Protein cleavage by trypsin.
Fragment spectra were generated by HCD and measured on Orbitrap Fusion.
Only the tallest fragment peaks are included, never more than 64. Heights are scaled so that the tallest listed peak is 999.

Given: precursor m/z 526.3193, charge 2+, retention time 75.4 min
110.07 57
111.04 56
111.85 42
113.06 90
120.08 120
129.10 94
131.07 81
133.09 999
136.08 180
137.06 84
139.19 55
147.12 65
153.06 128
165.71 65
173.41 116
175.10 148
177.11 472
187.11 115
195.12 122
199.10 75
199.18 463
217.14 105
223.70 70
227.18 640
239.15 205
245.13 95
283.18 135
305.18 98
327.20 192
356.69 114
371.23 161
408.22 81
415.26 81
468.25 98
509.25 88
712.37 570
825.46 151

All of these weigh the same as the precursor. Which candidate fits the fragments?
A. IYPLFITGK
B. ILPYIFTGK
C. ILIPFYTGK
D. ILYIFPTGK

C, which is ILIPFYTGK. In terms of matched b and y ions, the counts are 2 for A, 4 for B, 7 for C and 4 for D.

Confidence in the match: almost certain
Assignments:
| m/z | ion |
|---|---|
| 227.18 | b2 |
| 712.37 | y6 |
| 199.18 | a2 |
| 136.08 | immonium Y |
| 825.46 | y7 |
| 120.08 | immonium F |
| 187.11 | y2-NH3 |
| 356.69 | y6 2+ |
| 217.14 | internal PF-CO |
| 468.25 | y4 |
| 305.18 | y3 |
| 245.13 | internal PF |
| 129.10 | y1-H2O |
| 147.12 | y1 |